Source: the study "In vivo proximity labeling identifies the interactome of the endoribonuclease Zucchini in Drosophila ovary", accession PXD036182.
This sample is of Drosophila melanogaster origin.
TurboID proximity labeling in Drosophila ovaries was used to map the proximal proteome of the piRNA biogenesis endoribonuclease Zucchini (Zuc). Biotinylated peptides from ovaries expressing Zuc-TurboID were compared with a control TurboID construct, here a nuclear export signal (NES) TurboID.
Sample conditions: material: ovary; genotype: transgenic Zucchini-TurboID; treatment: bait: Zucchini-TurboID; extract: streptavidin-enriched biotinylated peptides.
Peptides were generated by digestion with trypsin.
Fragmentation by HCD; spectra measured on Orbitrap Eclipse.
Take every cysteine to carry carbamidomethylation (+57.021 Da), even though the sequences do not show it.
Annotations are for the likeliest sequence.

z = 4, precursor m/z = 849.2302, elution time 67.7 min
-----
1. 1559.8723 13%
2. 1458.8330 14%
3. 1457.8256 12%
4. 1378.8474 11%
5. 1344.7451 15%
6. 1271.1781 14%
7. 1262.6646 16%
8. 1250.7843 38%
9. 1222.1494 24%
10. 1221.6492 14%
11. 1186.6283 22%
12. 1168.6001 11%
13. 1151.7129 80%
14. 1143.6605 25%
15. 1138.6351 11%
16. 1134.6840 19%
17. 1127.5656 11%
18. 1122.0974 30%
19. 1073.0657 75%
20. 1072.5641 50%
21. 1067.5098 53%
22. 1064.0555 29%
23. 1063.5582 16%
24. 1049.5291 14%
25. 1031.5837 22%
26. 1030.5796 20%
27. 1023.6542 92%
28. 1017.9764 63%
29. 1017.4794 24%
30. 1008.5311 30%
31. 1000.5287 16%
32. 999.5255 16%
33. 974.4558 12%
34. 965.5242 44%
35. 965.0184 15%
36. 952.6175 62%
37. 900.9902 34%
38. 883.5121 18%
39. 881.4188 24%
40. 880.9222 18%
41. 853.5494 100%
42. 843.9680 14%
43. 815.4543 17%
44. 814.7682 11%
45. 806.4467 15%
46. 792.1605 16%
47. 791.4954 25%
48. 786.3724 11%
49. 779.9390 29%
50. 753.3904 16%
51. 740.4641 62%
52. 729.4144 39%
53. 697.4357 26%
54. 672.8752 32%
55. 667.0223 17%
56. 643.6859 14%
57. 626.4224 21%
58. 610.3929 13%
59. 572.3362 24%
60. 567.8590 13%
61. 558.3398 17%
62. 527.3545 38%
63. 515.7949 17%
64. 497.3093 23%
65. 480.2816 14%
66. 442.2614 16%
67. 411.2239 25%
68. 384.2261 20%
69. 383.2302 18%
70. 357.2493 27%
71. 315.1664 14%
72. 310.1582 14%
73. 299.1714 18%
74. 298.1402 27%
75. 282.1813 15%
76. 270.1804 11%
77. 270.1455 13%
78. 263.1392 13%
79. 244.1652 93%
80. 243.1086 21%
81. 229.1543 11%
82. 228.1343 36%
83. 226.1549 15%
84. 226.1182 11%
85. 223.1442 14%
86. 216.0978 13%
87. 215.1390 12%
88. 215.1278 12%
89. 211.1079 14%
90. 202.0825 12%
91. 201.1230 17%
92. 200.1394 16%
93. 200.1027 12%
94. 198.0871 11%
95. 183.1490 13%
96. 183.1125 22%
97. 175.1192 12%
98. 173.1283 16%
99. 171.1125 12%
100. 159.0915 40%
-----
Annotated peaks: 244.17: y2, 357.25: y3, 527.35: y5, 626.42: y6, 740.46: y7, 853.55: y8, 952.62: y9, 1023.65: y10, 1151.71: y11, 1250.78: y12, 1378.85: y13, 697.44: b6, 883.51: b7, 442.26: b7++, 1030.58: b8, 515.79: b8++, 1143.66: b9, 572.34: b9++, 1344.75: b11, 672.88: b11++, 1457.83: b12, 729.41: b12++, 779.94: b13++, 815.45: b14++, 843.97: b15++, 900.99: b16++, 965.02: b17++, 643.69: b17+++, 1008.53: b18++, 1072.56: b19++, 1122.10: b20++, 1221.65: b22++, 814.77: b22+++, 1271.18: b23++, 226.15: y2-H2O, 1134.68: y11-NH3, 806.45: b14-H2O++, 999.53: b18-H2O++, 1063.56: b19-H2O++, 1064.06: b19-NH3++, 1262.66: b23-NH3++, 171.11: int(AV), 173.13: int(LS-CO), 183.11: int(LS-H2O), 198.09: int(QS-H2O), 200.10: int(QA), 200.14: int(NI-CO), 201.12: int(LS), 202.08: int(SN), 215.14: int(IT), 216.10: int(QS), 228.13: int(NI), 243.11: int(NQ), 270.18: int(VGL), 299.17: int(VQA), 315.17: int(LSN), 384.23: int(INVG), 159.09: Imm-W, 1031.58: b8 isotope, 1073.07: b19++ isotope, 1222.15: b22++ isotope, 1458.83: b12 isotope
Match: IRKEAVWFLSNITAGNQSQVQAVINVGLLPK, 0.99
Molecular formula: C154H253N43O43
Matched intensity: 70%
Protein: Karyopherin alpha 3 (Kap-alpha3, O76522)